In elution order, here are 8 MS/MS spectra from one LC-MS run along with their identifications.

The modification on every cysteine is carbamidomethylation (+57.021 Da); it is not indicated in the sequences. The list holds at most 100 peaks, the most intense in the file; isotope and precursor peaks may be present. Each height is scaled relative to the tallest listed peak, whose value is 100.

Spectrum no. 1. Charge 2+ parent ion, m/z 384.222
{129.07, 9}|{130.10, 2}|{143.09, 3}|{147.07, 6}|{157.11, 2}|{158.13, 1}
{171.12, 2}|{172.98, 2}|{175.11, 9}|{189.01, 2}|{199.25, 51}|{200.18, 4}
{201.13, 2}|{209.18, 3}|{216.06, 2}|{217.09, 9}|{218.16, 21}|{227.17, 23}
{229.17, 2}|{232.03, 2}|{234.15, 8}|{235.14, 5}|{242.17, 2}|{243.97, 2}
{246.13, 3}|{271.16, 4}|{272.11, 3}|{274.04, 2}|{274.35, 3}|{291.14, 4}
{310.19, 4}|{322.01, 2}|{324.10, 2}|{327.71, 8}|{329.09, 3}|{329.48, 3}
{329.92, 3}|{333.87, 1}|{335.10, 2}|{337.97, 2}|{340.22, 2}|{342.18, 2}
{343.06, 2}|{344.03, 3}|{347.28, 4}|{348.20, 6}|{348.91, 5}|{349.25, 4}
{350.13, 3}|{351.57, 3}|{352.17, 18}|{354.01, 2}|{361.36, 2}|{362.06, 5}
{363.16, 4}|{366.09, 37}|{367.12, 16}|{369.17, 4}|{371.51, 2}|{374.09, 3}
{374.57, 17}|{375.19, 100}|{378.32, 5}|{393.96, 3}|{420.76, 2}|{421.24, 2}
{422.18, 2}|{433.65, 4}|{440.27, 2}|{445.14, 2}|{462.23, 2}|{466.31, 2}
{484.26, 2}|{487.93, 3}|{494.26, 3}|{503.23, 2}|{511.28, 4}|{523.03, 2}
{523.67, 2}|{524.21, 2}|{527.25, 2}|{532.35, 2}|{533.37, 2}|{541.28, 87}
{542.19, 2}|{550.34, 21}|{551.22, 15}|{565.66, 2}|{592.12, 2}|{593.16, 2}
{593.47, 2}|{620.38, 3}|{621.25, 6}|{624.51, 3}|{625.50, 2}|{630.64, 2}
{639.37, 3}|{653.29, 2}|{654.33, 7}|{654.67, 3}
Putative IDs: {"LLGHEAK": "very high"}
Modifications: none
Fragment assignments: 147.07 [y1]; 218.16 [y2]; 347.28 [y3]; 541.28 [y5]; 654.33 [y6]; 227.17 [b2]; 421.24 [b4]; 550.34 [b5]; 621.25 [b6]; 129.07 [y1-H2O]; 524.21 [y5-NH3]; 209.18 [b2-H2O]; 199.25 [a2]; 375.19 [prec-H2O²⁺]; 542.19 [y5 M+1]

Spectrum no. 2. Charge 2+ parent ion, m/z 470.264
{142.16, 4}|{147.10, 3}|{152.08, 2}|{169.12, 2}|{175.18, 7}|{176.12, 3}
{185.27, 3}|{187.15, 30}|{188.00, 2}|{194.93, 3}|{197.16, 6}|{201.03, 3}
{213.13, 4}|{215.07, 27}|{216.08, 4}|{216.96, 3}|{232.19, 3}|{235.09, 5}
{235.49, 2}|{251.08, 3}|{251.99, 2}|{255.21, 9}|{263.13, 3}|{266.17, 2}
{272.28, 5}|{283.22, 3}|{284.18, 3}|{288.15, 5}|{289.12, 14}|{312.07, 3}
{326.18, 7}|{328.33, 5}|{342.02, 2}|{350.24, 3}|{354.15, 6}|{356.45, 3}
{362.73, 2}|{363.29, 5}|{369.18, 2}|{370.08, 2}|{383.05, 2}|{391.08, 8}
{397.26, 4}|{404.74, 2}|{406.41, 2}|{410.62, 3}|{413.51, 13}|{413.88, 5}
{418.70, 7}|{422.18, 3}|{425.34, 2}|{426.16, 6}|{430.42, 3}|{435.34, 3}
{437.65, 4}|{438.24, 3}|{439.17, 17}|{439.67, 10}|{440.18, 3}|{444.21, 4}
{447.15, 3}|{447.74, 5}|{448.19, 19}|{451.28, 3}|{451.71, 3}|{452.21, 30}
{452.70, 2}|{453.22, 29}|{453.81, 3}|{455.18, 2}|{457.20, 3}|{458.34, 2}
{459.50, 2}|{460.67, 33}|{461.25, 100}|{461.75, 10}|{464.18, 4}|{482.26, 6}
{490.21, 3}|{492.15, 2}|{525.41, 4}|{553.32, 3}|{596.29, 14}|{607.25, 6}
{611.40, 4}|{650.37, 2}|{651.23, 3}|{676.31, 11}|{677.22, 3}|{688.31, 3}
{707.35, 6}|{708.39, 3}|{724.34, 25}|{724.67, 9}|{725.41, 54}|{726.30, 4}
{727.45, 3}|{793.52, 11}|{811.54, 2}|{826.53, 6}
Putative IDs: {"LTEAQIHK": "very high"}
Modifications: none
Fragment assignments: 147.10 [y1]; 284.18 [y2]; 596.29 [y5]; 725.41 [y6]; 826.53 [y7]; 215.07 [b2]; 793.52 [b7]; 197.16 [b2-H2O]; 326.18 [b3-H2O]; 187.15 [a2]; 461.25 [prec-H2O²⁺]; 726.30 [y6 M+1]

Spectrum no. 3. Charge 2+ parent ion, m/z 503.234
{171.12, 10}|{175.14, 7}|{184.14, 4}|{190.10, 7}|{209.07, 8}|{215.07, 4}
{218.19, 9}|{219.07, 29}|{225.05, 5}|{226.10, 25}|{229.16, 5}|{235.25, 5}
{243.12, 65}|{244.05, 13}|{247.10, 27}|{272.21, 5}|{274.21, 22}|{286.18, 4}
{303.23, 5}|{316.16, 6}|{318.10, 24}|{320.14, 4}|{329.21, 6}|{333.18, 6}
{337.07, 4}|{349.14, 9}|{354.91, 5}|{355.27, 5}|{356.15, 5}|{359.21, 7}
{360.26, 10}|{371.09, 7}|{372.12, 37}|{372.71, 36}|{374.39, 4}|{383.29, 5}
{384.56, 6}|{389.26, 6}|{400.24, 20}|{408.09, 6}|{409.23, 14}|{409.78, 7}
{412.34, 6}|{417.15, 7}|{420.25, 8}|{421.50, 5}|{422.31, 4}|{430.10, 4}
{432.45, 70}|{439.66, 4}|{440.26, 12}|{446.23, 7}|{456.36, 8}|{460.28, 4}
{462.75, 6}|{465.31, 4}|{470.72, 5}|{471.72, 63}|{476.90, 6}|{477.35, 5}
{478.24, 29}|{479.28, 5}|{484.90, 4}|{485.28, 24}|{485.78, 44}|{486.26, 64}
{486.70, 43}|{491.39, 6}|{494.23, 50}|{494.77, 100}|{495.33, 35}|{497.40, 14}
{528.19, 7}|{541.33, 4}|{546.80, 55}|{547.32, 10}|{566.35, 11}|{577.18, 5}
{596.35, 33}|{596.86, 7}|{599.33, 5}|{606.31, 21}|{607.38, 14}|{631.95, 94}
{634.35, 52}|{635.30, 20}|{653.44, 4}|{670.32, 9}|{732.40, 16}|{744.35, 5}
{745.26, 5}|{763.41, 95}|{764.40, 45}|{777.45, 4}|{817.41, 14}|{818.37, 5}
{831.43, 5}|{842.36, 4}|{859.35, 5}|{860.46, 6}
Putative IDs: {"NQEGVEMAK": "very high"}
Modifications: none
Fragment assignments: 218.19 [y2]; 349.14 [y3]; 478.24 [y4]; 634.35 [y6]; 763.41 [y7]; 243.12 [b2]; 372.12 [b3]; 528.19 [b5]; 859.35 [b8]; 460.28 [y4-H2O]; 225.05 [b2-H2O]; 226.10 [b2-NH3]; 842.36 [b8-NH3]; 494.23 [prec-H2O²⁺]; 479.28 [y4 M+1]; 635.30 [y6 M+1]; 764.40 [y7 M+1]

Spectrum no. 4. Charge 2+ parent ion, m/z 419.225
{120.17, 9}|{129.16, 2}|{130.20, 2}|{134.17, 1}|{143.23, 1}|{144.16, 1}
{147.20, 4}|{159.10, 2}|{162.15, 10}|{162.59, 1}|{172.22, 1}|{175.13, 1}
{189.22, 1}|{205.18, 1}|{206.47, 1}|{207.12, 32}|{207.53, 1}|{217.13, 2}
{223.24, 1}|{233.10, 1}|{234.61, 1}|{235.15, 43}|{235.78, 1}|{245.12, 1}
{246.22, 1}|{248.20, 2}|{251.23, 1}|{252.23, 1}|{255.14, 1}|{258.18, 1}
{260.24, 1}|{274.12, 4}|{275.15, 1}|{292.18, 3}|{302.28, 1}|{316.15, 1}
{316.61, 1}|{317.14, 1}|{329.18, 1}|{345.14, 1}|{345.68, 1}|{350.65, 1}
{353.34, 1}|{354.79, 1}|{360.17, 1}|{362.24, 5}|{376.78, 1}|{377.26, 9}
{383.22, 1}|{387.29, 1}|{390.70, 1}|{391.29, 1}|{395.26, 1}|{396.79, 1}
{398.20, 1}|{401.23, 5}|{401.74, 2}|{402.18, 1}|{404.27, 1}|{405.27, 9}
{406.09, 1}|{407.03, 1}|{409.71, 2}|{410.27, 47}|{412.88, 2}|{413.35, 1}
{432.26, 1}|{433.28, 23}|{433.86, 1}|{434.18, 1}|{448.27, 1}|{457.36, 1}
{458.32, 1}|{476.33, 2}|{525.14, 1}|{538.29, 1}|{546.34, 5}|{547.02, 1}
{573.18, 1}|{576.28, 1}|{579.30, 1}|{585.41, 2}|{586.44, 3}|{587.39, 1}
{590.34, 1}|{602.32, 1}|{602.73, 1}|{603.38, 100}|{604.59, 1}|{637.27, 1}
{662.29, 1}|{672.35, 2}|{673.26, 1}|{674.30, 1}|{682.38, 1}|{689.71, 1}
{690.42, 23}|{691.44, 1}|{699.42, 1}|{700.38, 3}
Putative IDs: {"FSGLANTK": "very high"}
Modifications: none
Fragment assignments: 147.20 [y1]; 362.24 [y3]; 433.28 [y4]; 546.34 [y5]; 603.38 [y6]; 690.42 [y7]; 235.15 [b2]; 292.18 [b3]; 405.27 [b4]; 129.16 [y1-H2O]; 586.44 [y6-NH3]; 274.12 [b3-H2O]; 207.12 [a2]; 377.26 [a4]; 410.27 [prec-H2O²⁺]; 406.09 [b4 M+1]; 587.39 [y6-NH3 M+1]

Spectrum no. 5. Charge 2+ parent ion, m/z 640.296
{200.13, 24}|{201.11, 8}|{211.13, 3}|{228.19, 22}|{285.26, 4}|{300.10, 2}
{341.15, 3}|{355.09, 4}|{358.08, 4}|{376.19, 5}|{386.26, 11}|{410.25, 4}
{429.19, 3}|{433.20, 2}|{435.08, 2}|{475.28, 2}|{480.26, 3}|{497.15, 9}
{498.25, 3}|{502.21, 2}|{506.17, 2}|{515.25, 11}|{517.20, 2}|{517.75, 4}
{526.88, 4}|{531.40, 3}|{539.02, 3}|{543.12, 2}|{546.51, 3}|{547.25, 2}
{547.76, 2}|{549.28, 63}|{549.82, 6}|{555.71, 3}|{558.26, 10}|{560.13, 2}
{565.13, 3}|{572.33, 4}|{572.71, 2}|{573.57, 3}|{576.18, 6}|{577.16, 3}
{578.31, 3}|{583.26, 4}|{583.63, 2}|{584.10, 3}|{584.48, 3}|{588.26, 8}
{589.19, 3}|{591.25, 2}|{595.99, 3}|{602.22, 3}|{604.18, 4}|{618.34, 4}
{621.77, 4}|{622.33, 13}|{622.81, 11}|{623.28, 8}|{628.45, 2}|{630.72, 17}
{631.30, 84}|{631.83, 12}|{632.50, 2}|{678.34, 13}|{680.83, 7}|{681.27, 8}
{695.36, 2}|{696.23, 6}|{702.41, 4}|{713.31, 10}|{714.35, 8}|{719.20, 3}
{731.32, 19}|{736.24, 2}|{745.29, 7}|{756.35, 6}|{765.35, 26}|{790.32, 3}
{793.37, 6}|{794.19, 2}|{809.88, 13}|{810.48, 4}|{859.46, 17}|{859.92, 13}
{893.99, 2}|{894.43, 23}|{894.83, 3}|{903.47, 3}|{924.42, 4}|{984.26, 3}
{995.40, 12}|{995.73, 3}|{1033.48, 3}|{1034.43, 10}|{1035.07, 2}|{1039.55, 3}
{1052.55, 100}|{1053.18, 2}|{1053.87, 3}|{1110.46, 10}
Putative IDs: {"NIGTESEPNYR": "very high"}
Modifications: none
Fragment assignments: 549.28 [y4]; 678.34 [y5]; 765.35 [y6]; 894.43 [y7]; 995.40 [y8]; 1052.55 [y9]; 228.19 [b2]; 285.26 [b3]; 386.26 [b4]; 515.25 [b5]; 602.22 [b6]; 731.32 [b7]; 1034.43 [y9-H2O]; 211.13 [b2-NH3]; 497.15 [b5-H2O]; 713.31 [b7-H2O]; 924.42 [b9-H2O]; 200.13 [a2]; 631.30 [prec-H2O²⁺]

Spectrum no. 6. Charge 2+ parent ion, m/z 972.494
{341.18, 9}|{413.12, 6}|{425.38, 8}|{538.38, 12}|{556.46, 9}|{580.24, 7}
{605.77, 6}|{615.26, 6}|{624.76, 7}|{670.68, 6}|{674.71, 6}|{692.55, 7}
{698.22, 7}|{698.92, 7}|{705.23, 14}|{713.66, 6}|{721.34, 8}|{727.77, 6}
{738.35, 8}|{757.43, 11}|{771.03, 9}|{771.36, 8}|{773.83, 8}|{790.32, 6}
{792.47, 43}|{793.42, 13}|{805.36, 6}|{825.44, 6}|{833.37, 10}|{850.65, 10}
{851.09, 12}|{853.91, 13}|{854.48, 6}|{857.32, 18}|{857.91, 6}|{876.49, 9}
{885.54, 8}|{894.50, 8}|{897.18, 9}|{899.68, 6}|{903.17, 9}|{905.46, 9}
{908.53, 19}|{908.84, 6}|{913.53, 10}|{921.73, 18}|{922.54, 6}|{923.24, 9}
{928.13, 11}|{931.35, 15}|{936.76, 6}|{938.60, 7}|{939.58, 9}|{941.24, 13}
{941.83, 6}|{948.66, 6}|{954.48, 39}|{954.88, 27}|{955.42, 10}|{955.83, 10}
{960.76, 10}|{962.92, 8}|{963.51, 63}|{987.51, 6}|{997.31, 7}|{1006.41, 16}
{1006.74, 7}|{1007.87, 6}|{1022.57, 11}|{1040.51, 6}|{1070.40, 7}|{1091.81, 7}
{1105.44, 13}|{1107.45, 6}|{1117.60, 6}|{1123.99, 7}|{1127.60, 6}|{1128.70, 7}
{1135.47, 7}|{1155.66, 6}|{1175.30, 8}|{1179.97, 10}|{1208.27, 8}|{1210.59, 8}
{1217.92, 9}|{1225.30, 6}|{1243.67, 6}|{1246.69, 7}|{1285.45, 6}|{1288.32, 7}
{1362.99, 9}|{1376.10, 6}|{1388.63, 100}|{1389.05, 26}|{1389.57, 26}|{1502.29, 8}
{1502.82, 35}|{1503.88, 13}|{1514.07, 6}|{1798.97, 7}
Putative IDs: {"QSILNPDAVTLSSEQVDK": "high"}
Modifications: none
Fragment assignments: 705.23 [y6]; 792.47 [y7]; 905.46 [y8]; 1006.41 [y9]; 1105.44 [y10]; 1388.63 [y13]; 1502.82 [y14]; 908.53 [y17²⁺]; 556.46 [b5]; 938.60 [b9]; 1798.97 [y17-NH3]; 425.38 [b4-NH3]; 538.38 [b5-H2O]; 1022.57 [b10-NH3]; 1135.47 [b11-NH3]; 963.51 [prec-H2O²⁺]; 793.42 [y7 M+1]; 1503.88 [y14 M+1]

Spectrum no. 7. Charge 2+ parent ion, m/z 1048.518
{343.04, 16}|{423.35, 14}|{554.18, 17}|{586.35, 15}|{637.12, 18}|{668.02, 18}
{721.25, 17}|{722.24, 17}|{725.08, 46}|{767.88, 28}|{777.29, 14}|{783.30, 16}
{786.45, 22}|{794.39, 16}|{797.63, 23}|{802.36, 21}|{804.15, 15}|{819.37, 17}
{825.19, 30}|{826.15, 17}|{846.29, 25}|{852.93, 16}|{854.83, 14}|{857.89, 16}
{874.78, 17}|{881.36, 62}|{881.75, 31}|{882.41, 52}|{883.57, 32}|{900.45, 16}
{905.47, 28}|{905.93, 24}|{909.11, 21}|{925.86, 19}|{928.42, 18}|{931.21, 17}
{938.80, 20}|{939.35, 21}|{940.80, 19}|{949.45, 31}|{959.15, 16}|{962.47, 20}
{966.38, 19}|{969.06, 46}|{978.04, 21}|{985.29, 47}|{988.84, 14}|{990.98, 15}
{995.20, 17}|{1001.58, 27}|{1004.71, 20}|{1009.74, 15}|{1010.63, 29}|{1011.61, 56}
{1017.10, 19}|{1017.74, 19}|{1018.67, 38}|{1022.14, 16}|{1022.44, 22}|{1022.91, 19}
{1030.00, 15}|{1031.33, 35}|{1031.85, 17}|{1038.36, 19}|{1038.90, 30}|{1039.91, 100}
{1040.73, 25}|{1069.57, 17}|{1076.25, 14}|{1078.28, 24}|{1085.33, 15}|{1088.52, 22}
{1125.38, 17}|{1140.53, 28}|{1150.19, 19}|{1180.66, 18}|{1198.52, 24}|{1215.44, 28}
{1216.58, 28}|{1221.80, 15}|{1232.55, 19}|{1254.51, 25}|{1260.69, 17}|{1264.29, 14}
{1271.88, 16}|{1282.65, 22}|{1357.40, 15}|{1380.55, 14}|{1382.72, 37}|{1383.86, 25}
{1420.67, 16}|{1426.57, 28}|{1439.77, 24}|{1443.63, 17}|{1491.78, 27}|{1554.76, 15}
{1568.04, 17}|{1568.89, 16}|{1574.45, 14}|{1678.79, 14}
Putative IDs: {"WTLQEGGAQDEPPTAGALVR": "high"}
Modifications: none
Fragment assignments: 586.35 [y6]; 881.36 [y9]; 1010.63 [y10]; 1125.38 [y11]; 1215.44 [b11]; 1420.67 [y15-H2O]; 1678.79 [y17-NH3]; 1198.52 [b11-NH3]; 1039.91 [prec-H2O²⁺]

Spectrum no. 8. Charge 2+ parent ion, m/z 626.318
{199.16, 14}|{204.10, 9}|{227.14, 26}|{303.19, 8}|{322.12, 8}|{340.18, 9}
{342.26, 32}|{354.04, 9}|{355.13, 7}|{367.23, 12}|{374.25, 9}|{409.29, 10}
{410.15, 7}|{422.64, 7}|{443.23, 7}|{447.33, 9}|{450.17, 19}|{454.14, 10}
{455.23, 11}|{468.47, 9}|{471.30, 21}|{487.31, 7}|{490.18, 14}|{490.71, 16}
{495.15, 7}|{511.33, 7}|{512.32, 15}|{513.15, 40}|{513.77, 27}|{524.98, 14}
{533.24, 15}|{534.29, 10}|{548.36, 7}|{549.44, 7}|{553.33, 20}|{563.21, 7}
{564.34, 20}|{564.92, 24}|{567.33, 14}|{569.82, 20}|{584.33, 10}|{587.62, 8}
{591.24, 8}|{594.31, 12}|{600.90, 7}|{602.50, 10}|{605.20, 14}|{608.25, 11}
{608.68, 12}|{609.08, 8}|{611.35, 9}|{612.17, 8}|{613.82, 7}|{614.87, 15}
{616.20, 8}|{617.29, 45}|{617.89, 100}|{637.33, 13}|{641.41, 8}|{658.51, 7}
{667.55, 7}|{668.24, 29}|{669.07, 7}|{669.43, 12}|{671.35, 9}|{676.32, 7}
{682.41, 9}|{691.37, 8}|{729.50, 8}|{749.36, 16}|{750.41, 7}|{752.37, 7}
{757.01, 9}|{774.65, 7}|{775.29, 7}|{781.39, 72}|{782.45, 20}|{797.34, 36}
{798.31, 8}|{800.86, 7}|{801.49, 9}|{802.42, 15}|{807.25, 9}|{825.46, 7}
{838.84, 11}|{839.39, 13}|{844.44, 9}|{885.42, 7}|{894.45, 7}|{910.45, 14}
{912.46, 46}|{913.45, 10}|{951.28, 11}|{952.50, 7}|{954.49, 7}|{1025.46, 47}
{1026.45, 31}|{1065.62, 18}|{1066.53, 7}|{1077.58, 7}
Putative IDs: {"VSNGLLDWYGK": "very high"}
Modifications: none
Fragment assignments: 204.10 [y2]; 367.23 [y3]; 553.33 [y4]; 668.24 [y5]; 781.39 [y6]; 894.45 [y7]; 1065.62 [y9]; 471.30 [b5]; 584.33 [b6]; 885.42 [b8]; 340.18 [b4-H2O]; 567.33 [b6-NH3]; 682.41 [b7-NH3]; 1077.58 [a10]; 617.29 [prec-H2O²⁺]; 669.07 [y5 M+1]; 782.45 [y6 M+1]; 1066.53 [y9 M+1]

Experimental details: Sample source (organism): Prymnesium parvum. The enzyme used for digestion was trypsin. Precursors were fragmented using CID; instrument: Orbitrap Fusion. Fragments were measured at unit resolution, so match them within 0.5 m/z.